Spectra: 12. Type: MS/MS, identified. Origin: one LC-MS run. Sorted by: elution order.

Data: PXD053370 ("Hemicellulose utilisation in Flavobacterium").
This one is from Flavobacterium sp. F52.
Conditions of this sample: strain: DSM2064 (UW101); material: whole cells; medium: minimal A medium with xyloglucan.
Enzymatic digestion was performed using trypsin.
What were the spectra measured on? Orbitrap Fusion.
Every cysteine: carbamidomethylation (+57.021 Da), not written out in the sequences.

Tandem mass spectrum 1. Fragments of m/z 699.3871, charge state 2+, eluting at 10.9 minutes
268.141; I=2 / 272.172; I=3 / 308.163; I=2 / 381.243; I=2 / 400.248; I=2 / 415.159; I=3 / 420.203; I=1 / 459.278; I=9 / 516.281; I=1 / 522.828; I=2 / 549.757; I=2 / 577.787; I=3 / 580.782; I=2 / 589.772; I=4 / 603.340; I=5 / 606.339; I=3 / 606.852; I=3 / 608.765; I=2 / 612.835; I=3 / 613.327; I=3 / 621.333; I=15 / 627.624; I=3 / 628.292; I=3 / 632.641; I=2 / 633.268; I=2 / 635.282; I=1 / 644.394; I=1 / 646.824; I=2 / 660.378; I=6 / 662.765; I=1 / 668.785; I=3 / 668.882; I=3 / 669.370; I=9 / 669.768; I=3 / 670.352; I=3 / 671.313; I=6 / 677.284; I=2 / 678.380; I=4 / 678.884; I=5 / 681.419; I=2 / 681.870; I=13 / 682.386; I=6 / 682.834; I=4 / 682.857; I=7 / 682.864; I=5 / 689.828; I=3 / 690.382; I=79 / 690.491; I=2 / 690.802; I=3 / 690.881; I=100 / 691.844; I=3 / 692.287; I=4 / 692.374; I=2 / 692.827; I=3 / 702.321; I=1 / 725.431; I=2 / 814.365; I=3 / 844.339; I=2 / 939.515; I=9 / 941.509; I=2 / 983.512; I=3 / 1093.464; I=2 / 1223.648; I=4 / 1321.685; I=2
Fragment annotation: y3 +QRR = 459.278; y11²⁺ = 621.333; b9 = 939.515; b11 +QR = 1223.648; y9-NH3 = 983.512; y11-NH3²⁺ = 612.835; b11-H2O²⁺ = 603.340; prec-H2O²⁺ = 690.382; prec-NH3²⁺ = 690.881
Match: RLQGQGIADQRR
ID confidence: 0.90
Precursor mass error: -3.6 ppm
Matched intensity: 57%
Bond coverage: 3 of 11
Order taken from the database: L2-D9, Q10-R11

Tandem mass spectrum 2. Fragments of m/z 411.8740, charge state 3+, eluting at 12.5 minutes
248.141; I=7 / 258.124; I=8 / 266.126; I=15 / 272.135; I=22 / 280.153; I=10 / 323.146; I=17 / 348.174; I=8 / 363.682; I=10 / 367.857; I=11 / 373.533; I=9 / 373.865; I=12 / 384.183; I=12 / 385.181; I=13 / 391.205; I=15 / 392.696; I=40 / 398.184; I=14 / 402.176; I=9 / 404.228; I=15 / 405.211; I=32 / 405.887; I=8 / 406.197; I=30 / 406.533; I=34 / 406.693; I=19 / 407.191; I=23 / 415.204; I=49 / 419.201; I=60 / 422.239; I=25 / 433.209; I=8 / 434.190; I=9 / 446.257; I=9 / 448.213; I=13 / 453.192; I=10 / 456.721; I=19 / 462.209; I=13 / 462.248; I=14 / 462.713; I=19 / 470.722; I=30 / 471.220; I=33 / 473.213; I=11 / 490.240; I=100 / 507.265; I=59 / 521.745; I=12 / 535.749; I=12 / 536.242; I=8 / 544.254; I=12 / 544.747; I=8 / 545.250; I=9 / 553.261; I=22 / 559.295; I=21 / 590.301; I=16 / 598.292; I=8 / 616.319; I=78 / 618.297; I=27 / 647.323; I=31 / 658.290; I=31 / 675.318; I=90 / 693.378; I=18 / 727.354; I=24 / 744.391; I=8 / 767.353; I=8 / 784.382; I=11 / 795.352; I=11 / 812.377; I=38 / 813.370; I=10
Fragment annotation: y3 +QFK = 422.239; y4 +H = 559.295; y4²⁺ = 280.153; y5 +G = 616.319; y9³⁺ = 373.533; b2 +DR = 272.135; b3 +F = 419.201; b4 +A = 490.240; b5 +Q = 618.297; b6 +G = 675.318; b7 +H = 812.377; b7²⁺ = 406.693; b8²⁺ +Q = 470.722; b9²⁺ +F = 544.254; y3-H2O = 404.228; y3-NH3 = 405.211; y6-NH3 = 727.354; b3-NH3 = 402.176; b4-NH3 = 473.213; b6-NH3 = 658.290; b7-NH3 = 795.352; b7-NH3²⁺ = 398.184; b8-NH3²⁺ = 462.209; a3 = 391.205; a4 = 462.248; a5 = 590.301; a6 = 647.323; a7 = 784.382; prec-NH3³⁺ = 406.197; int(HQ) = 266.126; int(QGH) = 323.146; y9³⁺ M+1 = 373.865; prec-NH3³⁺ M+1 = 406.533; b8²⁺ M+1 = 471.220
Match: DRFAQGHQFK
ID confidence: 0.99
Precursor mass error: -4.0 ppm
Matched intensity: 67%
Bond coverage: 9 of 9
Order taken from the database: none

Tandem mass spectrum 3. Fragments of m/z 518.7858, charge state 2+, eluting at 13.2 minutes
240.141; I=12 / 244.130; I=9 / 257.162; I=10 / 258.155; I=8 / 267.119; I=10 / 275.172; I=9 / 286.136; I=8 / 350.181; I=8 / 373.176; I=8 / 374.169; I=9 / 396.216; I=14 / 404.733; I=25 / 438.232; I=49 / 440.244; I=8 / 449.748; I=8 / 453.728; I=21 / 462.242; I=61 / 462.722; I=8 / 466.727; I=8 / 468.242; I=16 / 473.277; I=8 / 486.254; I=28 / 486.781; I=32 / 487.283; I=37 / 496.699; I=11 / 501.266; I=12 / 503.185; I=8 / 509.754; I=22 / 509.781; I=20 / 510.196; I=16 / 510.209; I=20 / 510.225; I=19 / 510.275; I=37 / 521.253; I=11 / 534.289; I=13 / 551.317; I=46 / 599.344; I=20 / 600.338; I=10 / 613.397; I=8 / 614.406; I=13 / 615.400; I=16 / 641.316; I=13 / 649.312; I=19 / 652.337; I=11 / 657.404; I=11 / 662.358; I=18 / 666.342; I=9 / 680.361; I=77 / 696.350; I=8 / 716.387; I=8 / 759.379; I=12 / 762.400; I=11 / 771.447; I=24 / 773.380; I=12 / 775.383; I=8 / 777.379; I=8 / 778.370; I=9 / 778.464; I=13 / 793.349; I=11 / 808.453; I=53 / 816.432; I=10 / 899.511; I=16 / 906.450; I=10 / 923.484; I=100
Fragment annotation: y2 +QK = 275.172; y3 +Y = 438.232; y4 +L = 551.317; y5 +E = 680.361; y6 +K = 808.453; y6²⁺ = 404.733; y7 +D = 923.484; y7²⁺ = 462.242; b4 = 486.254; b5 +L = 599.344; b6 +Y = 762.400; y2-H2O = 257.162; y4-NH3 = 534.289; y5-H2O = 662.358; y6-NH3²⁺ = 396.216; y7-NH3 = 906.450; y7-NH3²⁺ = 453.728; b4-H2O = 468.242; prec-H2O²⁺ = 509.781; prec-NH3²⁺ = 510.275; int(DK) = 244.130
Match: IDKELYQK
ID confidence: 0.99
Precursor mass error: -2.9 ppm
Matched intensity: 55%
Bond coverage: 6 of 7
Order taken from the database: Q7-K8

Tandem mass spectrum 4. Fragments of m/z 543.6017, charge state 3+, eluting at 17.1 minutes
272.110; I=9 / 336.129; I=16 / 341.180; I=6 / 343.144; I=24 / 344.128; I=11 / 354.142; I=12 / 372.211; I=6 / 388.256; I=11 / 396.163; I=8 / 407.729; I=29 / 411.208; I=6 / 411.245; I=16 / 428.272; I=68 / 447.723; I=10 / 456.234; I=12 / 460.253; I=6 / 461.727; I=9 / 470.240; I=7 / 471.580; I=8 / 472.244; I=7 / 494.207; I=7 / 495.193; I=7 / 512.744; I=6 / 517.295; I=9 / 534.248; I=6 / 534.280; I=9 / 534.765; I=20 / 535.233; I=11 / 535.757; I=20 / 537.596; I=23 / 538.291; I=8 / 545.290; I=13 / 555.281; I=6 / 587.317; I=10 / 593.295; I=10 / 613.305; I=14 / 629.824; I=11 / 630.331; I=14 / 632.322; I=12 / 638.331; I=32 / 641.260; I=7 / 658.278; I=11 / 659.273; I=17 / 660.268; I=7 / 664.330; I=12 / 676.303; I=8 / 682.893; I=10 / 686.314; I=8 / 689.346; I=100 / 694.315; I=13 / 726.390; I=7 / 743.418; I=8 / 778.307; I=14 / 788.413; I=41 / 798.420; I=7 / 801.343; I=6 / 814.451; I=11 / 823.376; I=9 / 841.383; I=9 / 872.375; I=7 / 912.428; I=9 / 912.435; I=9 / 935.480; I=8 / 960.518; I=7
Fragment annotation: y4 = 388.256; y5 +E = 517.295; y6 +D = 632.322; y7 +G = 689.346; y8 +V = 788.413; y9 +F = 935.480; y12²⁺ +PDK = 638.331; y13³⁺ +H = 471.580; b3 +ESH = 354.142; b6 +PDK = 694.315; b7 +F = 841.383; y12-NH3²⁺ = 629.824; b3-H2O = 336.129; b6-H2O = 676.303; b7-H2O = 823.376; b8-H2O²⁺ = 461.727; prec-H2O³⁺ = 537.596; int(PDK) = 341.180; int(PDKFV) = 587.317; y12-NH3²⁺ M+1 = 630.331
Match: ESHPDKFVGDEAGLK
ID confidence: 0.99
Precursor mass error: -0.6 ppm
Matched intensity: 42%
Bond coverage: 8 of 14
Order taken from the database: E1-S2, P4-K6, A12-K15

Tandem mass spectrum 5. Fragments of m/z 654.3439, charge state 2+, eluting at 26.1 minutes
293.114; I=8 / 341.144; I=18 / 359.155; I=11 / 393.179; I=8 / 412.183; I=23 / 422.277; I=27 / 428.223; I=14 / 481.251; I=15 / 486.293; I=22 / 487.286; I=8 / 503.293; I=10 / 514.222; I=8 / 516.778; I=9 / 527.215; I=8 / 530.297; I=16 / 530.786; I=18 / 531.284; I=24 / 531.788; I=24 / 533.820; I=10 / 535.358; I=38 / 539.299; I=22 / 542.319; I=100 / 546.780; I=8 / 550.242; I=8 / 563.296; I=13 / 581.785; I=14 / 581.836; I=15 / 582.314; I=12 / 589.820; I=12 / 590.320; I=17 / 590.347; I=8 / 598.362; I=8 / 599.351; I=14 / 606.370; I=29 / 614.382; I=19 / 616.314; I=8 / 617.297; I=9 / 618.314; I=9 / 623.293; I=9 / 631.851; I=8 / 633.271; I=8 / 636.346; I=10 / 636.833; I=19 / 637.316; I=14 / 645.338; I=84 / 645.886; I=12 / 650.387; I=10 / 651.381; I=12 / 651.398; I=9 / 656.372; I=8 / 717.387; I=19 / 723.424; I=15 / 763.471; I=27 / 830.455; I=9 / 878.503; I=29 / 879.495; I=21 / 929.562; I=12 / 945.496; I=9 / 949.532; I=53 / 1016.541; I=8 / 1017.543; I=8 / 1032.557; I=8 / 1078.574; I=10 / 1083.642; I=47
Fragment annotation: y3 +FKK = 422.277; y4 +L = 535.358; y5 +D = 650.387; y6 +L = 763.471; y7 +D = 878.503; y8 +A = 949.532; y9²⁺ +Q = 539.299; y10²⁺ +T = 589.820; b3 +ETQ = 359.155; y9-H2O²⁺ = 530.297; y9-NH3²⁺ = 530.786; b3-H2O = 341.144; b4-H2O = 412.183; b5-H2O = 527.215; prec-H2O²⁺ = 645.338; y9-NH3²⁺ M+1 = 531.284; y9-NH3²⁺ M+2 = 531.788; y10²⁺ M+1 = 590.320
Match: ETQADLDLFKK
ID confidence: 0.99
Precursor mass error: -2.8 ppm
Matched intensity: 41%
Bond coverage: 8 of 10
Order taken from the database: F9-K11

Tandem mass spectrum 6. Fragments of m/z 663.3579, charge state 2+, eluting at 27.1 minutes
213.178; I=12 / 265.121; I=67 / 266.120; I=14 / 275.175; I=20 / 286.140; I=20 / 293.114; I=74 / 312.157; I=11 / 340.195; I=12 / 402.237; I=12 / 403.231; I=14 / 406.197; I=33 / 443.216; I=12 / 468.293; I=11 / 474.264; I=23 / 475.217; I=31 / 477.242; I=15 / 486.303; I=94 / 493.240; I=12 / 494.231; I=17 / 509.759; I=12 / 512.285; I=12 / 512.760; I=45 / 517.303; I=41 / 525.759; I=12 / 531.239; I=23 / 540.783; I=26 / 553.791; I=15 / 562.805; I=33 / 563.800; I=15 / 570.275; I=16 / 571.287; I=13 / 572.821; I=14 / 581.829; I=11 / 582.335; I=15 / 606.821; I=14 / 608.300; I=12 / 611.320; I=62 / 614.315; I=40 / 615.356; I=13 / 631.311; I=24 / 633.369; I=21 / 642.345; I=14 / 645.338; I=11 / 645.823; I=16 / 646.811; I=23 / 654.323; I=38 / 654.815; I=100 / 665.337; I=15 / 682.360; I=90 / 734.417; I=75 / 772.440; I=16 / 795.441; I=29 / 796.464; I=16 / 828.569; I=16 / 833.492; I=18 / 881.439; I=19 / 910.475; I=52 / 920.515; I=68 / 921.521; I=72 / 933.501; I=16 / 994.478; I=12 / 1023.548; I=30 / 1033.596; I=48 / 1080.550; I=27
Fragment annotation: y4 = 486.303; y5 +F = 633.369; y6 +T = 734.417; y7 +V = 833.492; y8 +S = 920.515; y9 +L = 1033.596; y9²⁺ = 517.303; y10²⁺ +E = 581.829; b2 +YE = 293.114; b3 +L = 406.197; y4-H2O = 468.293; y10-H2O²⁺ = 572.821; b4-H2O = 475.217; a2 = 265.121; int(PNK) = 340.195; y10²⁺ M+1 = 582.335; y8 M+1 = 921.521
Match: YELSVTFPNKK
ID confidence: 0.99
Precursor mass error: -1.1 ppm
Matched intensity: 39%
Bond coverage: 7 of 10
Order taken from the database: P8-K11

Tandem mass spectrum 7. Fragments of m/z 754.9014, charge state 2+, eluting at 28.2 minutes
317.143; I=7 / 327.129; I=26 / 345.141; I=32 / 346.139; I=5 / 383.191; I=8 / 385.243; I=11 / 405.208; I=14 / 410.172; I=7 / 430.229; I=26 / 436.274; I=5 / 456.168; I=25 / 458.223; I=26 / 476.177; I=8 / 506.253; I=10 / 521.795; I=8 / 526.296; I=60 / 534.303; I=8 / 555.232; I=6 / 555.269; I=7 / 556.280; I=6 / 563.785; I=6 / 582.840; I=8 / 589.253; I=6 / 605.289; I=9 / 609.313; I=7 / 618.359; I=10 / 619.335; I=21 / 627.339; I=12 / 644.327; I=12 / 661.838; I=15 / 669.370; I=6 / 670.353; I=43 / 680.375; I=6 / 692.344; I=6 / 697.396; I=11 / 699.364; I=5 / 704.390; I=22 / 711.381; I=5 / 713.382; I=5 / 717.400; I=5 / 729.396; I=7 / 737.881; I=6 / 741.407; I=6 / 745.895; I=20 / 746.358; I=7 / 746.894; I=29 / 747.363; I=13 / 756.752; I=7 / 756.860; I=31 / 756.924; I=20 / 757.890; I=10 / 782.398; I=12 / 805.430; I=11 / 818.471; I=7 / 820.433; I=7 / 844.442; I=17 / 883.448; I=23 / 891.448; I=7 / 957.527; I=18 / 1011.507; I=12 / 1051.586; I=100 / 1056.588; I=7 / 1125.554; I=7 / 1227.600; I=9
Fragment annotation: y7 = 704.390; y10 +PHI = 1051.586; y10²⁺ = 526.296; y11²⁺ +I = 582.840; y12²⁺ +A = 618.359; y14²⁺ +GT = 697.396; b4 = 345.141; b5 +I = 458.223; b6 +P = 555.269; b7 +H = 692.344; b8 +I = 805.430; b4-H2O = 327.129; b9-H2O = 844.442; b10-H2O = 957.527; a4 = 317.143; a5 = 430.229; prec-H2O²⁺ = 745.895
Match: DGTAIPHIGLAQSTK
ID confidence: 0.99
Precursor mass error: -7.4 ppm
Matched intensity: 44%
Bond coverage: 7 of 14
Order taken from the database: G2-T3, G9-K15
Probably co-isolated: GLITNQTYLTTER/2 at m/z 755.40, with b4 = 385.243; y3 = 405.208; y4 = 506.253; y6 = 782.398; y7 = 883.448; y8 = 1011.507; y9 = 1125.554

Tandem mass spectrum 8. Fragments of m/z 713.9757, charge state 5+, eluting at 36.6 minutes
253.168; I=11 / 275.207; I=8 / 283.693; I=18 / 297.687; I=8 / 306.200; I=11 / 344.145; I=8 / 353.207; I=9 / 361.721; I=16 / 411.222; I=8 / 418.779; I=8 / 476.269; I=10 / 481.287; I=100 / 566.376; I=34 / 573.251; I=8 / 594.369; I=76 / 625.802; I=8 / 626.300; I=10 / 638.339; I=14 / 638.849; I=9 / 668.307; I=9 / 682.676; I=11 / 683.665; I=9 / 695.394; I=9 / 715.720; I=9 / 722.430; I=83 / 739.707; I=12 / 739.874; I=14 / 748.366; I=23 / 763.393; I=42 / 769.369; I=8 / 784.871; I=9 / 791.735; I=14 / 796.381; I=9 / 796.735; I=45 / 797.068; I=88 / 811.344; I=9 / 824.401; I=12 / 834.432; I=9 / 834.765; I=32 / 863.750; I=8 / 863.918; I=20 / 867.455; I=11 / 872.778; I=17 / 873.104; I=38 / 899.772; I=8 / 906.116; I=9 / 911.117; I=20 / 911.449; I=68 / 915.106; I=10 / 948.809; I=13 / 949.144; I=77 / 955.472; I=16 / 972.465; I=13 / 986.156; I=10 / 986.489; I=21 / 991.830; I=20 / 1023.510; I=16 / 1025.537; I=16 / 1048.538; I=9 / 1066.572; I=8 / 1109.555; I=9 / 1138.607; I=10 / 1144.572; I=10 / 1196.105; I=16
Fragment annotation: y2 +KK = 275.207; y8 = 1025.537; y9 +L = 1138.607; y10²⁺ +H = 638.339; y16²⁺ = 1023.510; y16³⁺ = 682.676; y20³⁺ = 796.735; y21³⁺ +I = 834.432; y22³⁺ +D = 872.778; y23³⁺ +D = 911.117; y24³⁺ +L = 948.809; b4 = 481.287; b5 +I = 594.369; b5²⁺ = 297.687; b6 +Q = 722.430; b6²⁺ = 361.721; b2-NH3 = 253.168; b6-NH3²⁺ = 353.207; b9-NH3 = 1048.538; a5 = 566.376; int(LDD) = 344.145; y20³⁺ M+1 = 797.068
Match: IRPNIQLDDITAGIHNNYELHLEQVEQHKK
ID confidence: 0.90
Precursor mass error: -0.5 ppm
Matched intensity: 48%
Bond coverage: 12 of 29
Order taken from the database: I1-N4, T11-I14, H15-L20, E23-H28

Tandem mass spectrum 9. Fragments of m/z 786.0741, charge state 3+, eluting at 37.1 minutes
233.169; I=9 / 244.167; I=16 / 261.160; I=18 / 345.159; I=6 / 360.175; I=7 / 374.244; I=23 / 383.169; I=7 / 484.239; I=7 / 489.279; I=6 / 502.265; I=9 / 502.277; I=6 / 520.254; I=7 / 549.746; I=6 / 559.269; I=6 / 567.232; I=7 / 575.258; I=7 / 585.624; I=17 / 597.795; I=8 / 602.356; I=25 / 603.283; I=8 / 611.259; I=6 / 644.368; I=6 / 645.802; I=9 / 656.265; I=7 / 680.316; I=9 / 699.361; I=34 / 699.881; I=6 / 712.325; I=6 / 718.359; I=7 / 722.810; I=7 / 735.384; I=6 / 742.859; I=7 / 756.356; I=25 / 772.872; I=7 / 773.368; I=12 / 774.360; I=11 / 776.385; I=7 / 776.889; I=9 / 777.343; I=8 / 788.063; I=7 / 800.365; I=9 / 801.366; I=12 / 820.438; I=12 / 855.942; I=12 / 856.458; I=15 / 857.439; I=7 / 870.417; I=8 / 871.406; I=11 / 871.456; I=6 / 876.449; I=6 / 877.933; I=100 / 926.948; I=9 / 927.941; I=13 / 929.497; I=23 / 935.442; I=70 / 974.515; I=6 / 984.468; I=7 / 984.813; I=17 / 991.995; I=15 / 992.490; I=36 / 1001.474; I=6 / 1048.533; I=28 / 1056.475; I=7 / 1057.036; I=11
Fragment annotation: y2 +PK = 244.167; y8 = 871.456; y17²⁺ = 877.933; y18²⁺ +D = 935.442; y19²⁺ +L = 991.995; y20²⁺ +L = 1048.533; y20³⁺ = 699.361; b2 +FI = 261.160; b3 +L = 374.244; b5 +LD = 602.356; b20²⁺ = 1057.036; y10-NH3 = 1056.475; y18-NH3²⁺ = 926.948; a2 = 233.169; int(PNGN) = 383.169
Match: FILLDPNGNIVSSDATRPSDPK
ID confidence: 0.90
Precursor mass error: -2.8 ppm
Matched intensity: 45%
Bond coverage: 6 of 21
Order taken from the database: F1-I2, P6-D14, A15-D20, P21-K22

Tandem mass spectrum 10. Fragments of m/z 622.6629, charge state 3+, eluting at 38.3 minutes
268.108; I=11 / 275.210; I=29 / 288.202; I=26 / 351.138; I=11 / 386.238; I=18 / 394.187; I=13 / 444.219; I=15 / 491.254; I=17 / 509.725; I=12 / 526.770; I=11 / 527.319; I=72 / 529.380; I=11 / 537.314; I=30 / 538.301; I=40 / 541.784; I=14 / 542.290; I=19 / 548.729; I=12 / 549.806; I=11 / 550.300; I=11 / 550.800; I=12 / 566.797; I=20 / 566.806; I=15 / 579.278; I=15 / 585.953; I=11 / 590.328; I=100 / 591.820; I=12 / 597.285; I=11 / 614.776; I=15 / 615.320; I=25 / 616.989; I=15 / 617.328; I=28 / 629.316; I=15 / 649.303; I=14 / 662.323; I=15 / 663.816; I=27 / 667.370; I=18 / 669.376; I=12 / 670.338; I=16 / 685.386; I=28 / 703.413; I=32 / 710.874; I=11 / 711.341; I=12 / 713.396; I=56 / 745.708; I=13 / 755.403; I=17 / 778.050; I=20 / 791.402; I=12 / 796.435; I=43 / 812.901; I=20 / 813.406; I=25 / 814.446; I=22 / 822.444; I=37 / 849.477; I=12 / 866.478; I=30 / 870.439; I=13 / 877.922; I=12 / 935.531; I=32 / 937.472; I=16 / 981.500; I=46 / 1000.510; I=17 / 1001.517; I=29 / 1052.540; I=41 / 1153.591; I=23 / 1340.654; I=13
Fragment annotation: y2 +KK = 275.210; y4 +WE = 590.328; y5 +L = 703.413; y6 +Y = 866.478; y7 +D = 981.500; y7²⁺ = 491.254; y8 +A = 1052.540; y8²⁺ = 526.770; y9 +T = 1153.591; y10²⁺ +W = 670.338; y13²⁺ +DGL = 812.901; b5 = 527.319; b6 +W = 713.396; b7 +T = 814.446; b9 +AD = 1000.510; y3-H2O = 386.238; b7-H2O = 796.435; prec-NH3³⁺ = 616.989; prec-NH3³⁺ M+1 = 617.328; y13²⁺ M+1 = 813.406
Match: KIDGLWTADYLWEKK
ID confidence: 0.99
Precursor mass error: -2.9 ppm
Matched intensity: 47%
Bond coverage: 9 of 14
Order taken from the database: K1-I2, D3-L5, W12-E13

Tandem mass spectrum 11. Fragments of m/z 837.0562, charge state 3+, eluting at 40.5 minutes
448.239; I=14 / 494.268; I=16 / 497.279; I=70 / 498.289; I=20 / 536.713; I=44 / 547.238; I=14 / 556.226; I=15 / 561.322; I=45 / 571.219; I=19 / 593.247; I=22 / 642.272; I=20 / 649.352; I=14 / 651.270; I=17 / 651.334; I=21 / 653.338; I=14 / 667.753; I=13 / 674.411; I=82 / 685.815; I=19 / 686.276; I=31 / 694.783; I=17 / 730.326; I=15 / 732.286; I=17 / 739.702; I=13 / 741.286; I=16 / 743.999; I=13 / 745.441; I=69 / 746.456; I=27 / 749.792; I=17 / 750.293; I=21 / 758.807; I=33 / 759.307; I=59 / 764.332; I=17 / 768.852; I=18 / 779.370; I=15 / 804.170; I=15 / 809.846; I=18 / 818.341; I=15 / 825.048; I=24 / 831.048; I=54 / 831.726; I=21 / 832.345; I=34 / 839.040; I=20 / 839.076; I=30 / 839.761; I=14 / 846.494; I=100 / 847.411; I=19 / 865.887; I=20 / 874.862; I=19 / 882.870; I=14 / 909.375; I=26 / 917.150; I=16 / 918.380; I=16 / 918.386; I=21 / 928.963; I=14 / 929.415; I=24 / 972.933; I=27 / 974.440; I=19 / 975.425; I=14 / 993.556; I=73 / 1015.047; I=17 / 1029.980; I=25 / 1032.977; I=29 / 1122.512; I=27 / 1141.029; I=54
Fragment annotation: y4 = 448.239; y5 +L = 561.322; y6 +I = 674.411; y7 +A = 745.441; y8 +T = 846.494; y9 +F = 993.556; y9²⁺ = 497.279; y18²⁺ = 1032.977; y20²⁺ +SE = 1141.029; b6 = 730.326; b10²⁺ = 593.247; b13²⁺ +DSE = 758.807; b14²⁺ +F = 832.345; b15²⁺ +T = 882.870; b16²⁺ +A = 918.380; b5-H2O = 556.226; b13-H2O²⁺ = 749.792; b13-NH3²⁺ = 750.293; b16-H2O²⁺ = 909.375; prec-H2O³⁺ = 831.048; b13²⁺ M+1 = 759.307
Match: EVSEERPDENDSEFTAILDSVK
ID confidence: 0.90
Precursor mass error: -1.4 ppm
Matched intensity: 51%
Bond coverage: 10 of 21
Order taken from the database: E1-V2, S3-E4, E5-R6, P7-N10, D11-E13, D19-K22

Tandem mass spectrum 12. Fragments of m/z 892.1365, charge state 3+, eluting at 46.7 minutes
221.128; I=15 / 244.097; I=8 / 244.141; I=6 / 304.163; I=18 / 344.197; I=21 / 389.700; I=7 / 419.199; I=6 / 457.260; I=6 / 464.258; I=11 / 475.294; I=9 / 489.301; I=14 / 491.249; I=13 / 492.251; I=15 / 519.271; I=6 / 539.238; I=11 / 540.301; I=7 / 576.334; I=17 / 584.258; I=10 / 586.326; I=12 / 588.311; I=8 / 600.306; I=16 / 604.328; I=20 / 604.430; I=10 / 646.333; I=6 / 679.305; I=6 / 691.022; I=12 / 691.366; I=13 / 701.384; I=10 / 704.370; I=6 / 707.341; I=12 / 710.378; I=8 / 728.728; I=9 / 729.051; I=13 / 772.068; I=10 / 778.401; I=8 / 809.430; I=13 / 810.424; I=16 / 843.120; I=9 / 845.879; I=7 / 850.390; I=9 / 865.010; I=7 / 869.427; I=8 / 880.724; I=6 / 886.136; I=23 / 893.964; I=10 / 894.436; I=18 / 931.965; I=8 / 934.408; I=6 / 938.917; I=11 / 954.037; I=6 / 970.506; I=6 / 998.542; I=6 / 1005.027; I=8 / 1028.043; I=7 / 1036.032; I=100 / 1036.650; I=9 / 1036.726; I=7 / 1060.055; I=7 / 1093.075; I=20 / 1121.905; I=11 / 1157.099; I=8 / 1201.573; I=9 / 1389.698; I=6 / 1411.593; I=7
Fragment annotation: y2 +ER = 304.163; y11 = 1389.698; y18²⁺ = 1036.032; y20²⁺ +EL = 1157.099; y21³⁺ +I = 809.430; b4 = 491.249; b5 +L = 604.328; b6 +P = 701.384; b3-H2O = 344.197; b5-H2O = 586.326; a2 = 221.128; a5 = 576.334; prec-H2O³⁺ = 886.136; int(TIEL) = 457.260; int(PLDLT) = 540.301
Match: FTIELPLDLTAAQIEEIVMKDER
ID confidence: 0.90
Precursor mass error: -2.2 ppm
Matched intensity: 39%
Bond coverage: 7 of 22
Order taken from the database: F1-T2, L7-A12, Q13-D21, E22-R23